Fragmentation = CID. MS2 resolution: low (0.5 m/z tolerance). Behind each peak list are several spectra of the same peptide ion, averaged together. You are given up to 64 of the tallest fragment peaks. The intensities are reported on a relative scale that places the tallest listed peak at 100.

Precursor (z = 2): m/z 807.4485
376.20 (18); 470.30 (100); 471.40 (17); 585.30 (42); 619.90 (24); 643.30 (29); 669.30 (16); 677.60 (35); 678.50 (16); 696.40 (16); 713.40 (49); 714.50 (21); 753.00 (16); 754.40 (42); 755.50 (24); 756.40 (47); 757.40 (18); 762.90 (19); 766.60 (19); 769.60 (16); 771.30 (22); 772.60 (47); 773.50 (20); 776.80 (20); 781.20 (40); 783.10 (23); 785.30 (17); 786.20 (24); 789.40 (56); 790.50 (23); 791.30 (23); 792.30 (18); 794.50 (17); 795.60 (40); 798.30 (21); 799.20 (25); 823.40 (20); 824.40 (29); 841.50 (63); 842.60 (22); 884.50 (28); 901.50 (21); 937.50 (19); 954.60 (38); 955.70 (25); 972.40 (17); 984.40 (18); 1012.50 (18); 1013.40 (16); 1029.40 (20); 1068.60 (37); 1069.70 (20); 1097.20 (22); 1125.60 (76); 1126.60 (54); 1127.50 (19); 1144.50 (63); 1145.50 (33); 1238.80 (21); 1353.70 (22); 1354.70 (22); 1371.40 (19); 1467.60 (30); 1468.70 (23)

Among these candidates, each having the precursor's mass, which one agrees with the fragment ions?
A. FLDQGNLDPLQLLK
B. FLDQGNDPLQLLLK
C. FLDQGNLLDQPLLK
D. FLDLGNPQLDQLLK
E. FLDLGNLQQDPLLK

Choice E, FLDLGNLQQDPLLK. b and y ions matched: 8 for A, 10 for B, 11 for C, 11 for D and 18 for E.

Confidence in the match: confident
What each peak is:
470.30	y4
1125.60	y10
1144.50	b10
841.50	y7
1126.60	y10+i
713.40	y6
756.40	b7-17
585.30	y5
954.60	y8
1068.60	y9
677.60	y12^2
1145.50	b10+i
824.40	y7-17
643.30	b6-17
884.50	b8-17
955.70	y8+i
619.90	y11^2
1354.70	b12
842.60	y7+i
1353.70	y12
1238.80	y11
798.30	parent-18^2
901.50	b8
714.50	y6+i
823.40	y7-18
1069.70	y9+i
1029.40	b9
937.50	y8-17
757.40	b7-17+i
1012.50	b9-17
376.20	b3
471.40	y4+i
696.40	y6-17